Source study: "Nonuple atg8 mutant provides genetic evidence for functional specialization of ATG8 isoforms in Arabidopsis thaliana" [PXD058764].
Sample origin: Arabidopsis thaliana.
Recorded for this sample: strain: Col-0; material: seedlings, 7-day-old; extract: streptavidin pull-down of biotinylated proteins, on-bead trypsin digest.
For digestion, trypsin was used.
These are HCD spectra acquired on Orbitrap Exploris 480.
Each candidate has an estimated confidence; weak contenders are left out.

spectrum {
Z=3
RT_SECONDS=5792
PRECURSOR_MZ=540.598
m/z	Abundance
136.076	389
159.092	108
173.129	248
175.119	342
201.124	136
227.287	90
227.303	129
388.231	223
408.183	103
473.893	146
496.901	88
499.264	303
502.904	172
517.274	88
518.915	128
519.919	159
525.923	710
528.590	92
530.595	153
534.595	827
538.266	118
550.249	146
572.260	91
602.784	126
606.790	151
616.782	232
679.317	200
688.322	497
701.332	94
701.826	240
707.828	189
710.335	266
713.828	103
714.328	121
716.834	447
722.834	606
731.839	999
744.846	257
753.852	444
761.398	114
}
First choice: no peptide assigned
Observed mass: 1618.772 Da